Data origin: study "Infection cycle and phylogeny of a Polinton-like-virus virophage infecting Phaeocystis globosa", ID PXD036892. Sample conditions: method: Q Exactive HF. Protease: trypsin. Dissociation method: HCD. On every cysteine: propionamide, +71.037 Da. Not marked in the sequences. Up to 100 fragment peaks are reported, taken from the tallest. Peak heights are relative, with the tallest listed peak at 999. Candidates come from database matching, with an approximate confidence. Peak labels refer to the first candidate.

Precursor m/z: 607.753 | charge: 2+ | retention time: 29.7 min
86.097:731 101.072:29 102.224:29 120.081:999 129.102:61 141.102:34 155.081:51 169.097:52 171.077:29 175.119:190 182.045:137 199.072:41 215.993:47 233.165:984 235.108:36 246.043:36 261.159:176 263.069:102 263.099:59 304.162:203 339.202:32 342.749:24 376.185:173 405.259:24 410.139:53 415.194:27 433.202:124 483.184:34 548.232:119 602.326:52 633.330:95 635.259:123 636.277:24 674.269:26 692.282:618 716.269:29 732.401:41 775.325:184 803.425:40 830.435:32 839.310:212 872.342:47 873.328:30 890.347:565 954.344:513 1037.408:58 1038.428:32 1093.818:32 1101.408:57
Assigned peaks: immonium L/I 86.097, immonium F 120.081, y_1 175.119, a_2 233.165, int(FD-CO) 235.108, b_2 261.159, int(DM[Oxidation]) 263.069, int(FD) 263.099, y_2 304.162, b_3 376.185, int(FDM[Oxidation]) 410.139, y_3-H2O 415.194, y_3 433.202, y_4 548.232, y_5 635.259, y_6-H2O 674.269, y_6 692.282, y_7 839.310, y_8-CH4SO 890.347, y_8 954.344, y_9-CH4SO 1037.408, y_9 1101.408
Call: LFDM[Oxidation]GSDEER
Assignment confidence: 99%
Alternatives: nothing close
Mods: oxidation on M4; Calculated mass: 1213.4921 Da; Matched intensity: 83%; Bond coverage: 9 of 9; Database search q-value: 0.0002; Observed mass: 1213.491 Da; Residues whose order the peaks leave open: none